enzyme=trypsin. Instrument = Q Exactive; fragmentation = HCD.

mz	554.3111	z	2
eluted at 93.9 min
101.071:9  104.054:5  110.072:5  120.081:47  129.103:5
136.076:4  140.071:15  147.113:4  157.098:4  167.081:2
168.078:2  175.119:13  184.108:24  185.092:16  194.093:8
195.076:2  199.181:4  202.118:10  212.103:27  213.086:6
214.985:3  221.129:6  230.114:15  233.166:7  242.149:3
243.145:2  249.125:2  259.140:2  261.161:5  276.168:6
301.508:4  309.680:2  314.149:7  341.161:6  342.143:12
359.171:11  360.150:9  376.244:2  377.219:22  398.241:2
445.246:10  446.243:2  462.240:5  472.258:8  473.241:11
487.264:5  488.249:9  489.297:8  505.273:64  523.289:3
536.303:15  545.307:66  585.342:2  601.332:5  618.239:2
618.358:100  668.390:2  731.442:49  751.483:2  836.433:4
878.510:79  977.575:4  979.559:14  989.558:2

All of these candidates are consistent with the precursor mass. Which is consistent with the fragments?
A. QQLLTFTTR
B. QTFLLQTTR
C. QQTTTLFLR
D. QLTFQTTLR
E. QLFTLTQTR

B, peptide QTFLLQTTR.

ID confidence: 99%
Fragment assignments: 101.071 (a(1)); 120.081 (immonium F); 175.119 (y(1)); 202.118 (a(2)); 212.103 (b(2)-18); 213.086 (b(2)-17); 221.129 (internal TF-28); 230.114 (b(2)); 233.166 (internal FL-28); 242.149 (internal LQ); 249.125 (internal TF); 259.140 (y(2)-17); 261.161 (internal FL); 276.168 (y(2)); 309.680 (y(5)(2+)); 359.171 (b(3)-18); 472.258 (b(4)-18); 473.241 (b(4)-17); 487.264 (y(4)-18); 488.249 (y(4)-17); 505.273 (y(4)); 545.307 (prec-18(2+)); 585.342 (b(5)-18); 601.332 (y(5)-17); 618.358 (y(5)); 731.442 (y(6)); 878.510 (y(7)); 979.559 (y(8))